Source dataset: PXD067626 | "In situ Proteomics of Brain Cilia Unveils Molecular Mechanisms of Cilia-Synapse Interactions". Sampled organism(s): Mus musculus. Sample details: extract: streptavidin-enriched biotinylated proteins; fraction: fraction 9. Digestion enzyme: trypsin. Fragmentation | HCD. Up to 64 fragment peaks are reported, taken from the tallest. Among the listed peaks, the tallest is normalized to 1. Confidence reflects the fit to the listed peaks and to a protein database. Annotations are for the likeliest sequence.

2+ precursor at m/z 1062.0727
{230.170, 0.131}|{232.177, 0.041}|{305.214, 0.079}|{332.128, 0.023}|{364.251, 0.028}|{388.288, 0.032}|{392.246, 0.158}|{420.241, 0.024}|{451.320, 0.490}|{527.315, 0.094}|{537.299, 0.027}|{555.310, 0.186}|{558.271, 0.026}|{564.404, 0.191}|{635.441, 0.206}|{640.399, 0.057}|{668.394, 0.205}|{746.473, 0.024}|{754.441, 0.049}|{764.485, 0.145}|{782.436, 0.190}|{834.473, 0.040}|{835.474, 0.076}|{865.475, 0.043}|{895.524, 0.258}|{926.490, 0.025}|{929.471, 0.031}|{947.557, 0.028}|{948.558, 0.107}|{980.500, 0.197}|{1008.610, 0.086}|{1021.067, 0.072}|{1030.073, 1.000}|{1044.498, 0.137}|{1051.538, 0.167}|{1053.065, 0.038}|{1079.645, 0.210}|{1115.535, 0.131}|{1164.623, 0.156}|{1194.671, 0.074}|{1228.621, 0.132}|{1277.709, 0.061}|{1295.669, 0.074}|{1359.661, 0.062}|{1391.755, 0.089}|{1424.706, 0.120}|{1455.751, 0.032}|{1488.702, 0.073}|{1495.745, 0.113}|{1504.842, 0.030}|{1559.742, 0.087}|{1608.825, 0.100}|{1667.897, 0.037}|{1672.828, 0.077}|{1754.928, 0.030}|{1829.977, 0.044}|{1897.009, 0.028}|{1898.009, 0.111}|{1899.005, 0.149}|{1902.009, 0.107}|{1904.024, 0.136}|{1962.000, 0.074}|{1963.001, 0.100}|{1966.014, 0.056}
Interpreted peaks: 1030.073 -> prec-CH4SO(2+) | 451.320 -> y1 | 895.524 -> y5 | 1079.645 -> y7 | 635.441 -> y3 | 668.394 -> b3 | 980.500 -> b6-CH4SO | 564.404 -> y2 | 782.436 -> b4 | 555.310 -> b2 | 1051.538 -> b7-CH4SO | 392.246 -> b1 | 1164.623 -> b8-CH4SO | 764.485 -> y4 | 1044.498 -> b6 | 1228.621 -> b8 | 1115.535 -> b7 | 1424.706 -> b10-CH4SO | 1495.745 -> b11-CH4SO | 1608.825 -> b12-CH4SO | 527.315 -> a2 | 1391.755 -> y10-CH4SO | 1559.742 -> b11 | 1008.610 -> y6 | 305.214 -> whole tag | 1672.828 -> b12 | 1194.671 -> y8 | 1295.669 -> b9-CH4SO | 1488.702 -> b10 | 1359.661 -> b9 | 1277.709 -> y9-CH4SO | 640.399 -> a3 | 754.441 -> a4 | 865.475 -> b5-CH4SO | 1053.065 -> prec-H2O(2+) | 1667.897 -> y12-CH4SO | 1455.751 -> y10 | 929.471 -> b5 | 1504.842 -> y11-CH4SO | 364.251 -> a1 | 537.299 -> b2-H2O | 746.473 -> y4-H2O | 332.128 -> internal MEA
ID: [+304.2071]-SYLNM[+15.9949]DAIMEAIK[+304.2071]
How sure: 0.99
PTMs: a TMTpro tag on the N-terminus, oxidation on M5 and a TMTpro tag on K13 | Chemical formula: C81[13C]14H157N17[15N]4O28S2 | Precursor mass error: +0.4 ppm | Intensity explained: 80% | Bond coverage: 12 of 12 | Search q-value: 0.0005 | Taxon: Mus musculus | Neutral mass: 2122.131 Da | Stretches of unproven order: none